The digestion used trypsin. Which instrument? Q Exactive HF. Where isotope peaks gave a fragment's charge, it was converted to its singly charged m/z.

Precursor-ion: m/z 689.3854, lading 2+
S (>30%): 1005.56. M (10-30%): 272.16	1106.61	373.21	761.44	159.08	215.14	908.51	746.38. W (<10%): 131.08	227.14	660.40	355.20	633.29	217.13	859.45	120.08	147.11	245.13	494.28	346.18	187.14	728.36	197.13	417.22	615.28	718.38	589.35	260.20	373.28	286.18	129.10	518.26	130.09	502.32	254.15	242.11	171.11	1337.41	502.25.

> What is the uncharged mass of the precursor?
By the relation M = (m/z − 1.00728) × 2, M is 1376.756 Da.

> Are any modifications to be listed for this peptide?
Nope.

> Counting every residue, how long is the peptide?
It contains 13 residues.

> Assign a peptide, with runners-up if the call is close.
SALTPFTASELIK - very strong, 99%

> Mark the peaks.
imm F at 120.08, y1-H2O at 129.10, y1-NH3 at 130.09, a2 at 131.08, y1 at 147.11, b2 at 159.08, int LT-CO at 187.14, int LT-H2O at 197.13, int LT at 215.14, int PF-CO at 217.13, int PF at 245.13, b3-H2O at 254.15, y2 at 260.20, b3 at 272.16, int ALT at 286.18, int TPF at 346.18, b4-H2O at 355.20, b4 at 373.21, y3 at 373.28, int PFTA at 417.22, y9-H2O++ at 494.28, y4 at 502.32, y5 at 589.35, int PFTASE at 633.29, y6 at 660.40, b7 at 718.38, y7 at 761.44, y8 at 908.51, y9 at 1005.56, y10 at 1106.61

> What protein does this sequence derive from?
Saccharopine dehydrogenase [NAD(+), L-lysine-forming] (BJF96_g688, A0AA44WRS4), residues 43 to 55.

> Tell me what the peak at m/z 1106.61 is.
Identity of m/z 1106.61: y10 - the last 10 residues (TPFTASELIK), charge 1+.

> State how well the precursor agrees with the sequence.
Calculated m/z 689.3848 implies an error of +0.8 ppm.

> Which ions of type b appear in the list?
b2, b3, b4 and b7.